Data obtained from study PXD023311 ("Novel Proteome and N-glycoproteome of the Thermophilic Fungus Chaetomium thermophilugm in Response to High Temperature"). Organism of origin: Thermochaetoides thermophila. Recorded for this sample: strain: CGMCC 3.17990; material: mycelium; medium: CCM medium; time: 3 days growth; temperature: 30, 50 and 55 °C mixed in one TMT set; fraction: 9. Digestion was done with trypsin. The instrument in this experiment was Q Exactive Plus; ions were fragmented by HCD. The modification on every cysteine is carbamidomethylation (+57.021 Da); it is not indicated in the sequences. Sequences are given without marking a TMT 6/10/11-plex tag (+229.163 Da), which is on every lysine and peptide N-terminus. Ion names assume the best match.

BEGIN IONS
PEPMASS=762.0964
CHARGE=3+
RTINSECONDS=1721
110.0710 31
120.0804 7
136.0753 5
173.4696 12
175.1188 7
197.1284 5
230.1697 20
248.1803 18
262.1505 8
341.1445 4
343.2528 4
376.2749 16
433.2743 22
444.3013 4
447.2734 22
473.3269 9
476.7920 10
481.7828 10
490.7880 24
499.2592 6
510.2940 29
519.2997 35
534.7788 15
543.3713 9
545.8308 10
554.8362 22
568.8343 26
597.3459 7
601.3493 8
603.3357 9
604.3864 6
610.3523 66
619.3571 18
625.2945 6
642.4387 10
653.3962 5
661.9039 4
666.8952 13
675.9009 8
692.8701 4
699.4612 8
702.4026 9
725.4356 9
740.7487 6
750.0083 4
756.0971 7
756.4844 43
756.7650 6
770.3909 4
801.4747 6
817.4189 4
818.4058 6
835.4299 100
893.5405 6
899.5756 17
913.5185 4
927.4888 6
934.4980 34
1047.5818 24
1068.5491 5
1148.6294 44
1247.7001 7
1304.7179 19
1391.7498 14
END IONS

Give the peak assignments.
175.1188 [y1 +R], 262.1505 [y2 +S], 625.2945 [y5 +FSQ[Deamidated]], 835.4299 [y7 +PL], 934.4980 [y8 +V], 1047.5818 [y9 +I], 1148.6294 [y10 +T], 1247.7001 [y11 +V], 1304.7179 [y12 +G], 1391.7498 [y13 +S], 343.2528 [b1 +I], 444.3013 [b2 +T], 543.3713 [b3 +V], 642.4387 [b4 +V], 699.4612 [b5 +G], 756.4844 [b6 +G], 893.5405 [b7 +H], 447.2734 [b7^2], 490.7880 [b8^2 +S], 519.2997 [b9^2 +G], 568.8343 [b10^2 +V], 619.3571 [b11^2 +T], 675.9009 [b12^2 +I], 725.4356 [b13^2 +V], 817.4189 [y7-18], 818.4058 [y7-17], 481.7828 [b8-18^2], 510.2940 [b9-18^2], 610.3523 [b11-18^2], 666.8952 [b12-18^2], 756.0971 [p-18^3], 197.1284 [internal-VP], 110.0710 [imm. H], 120.0804 [imm. F], 230.1697 [intact tag]

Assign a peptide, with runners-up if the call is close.
1. ITVVGGHSGVTIVPLFSQ[Deamidated]SR - fairly confident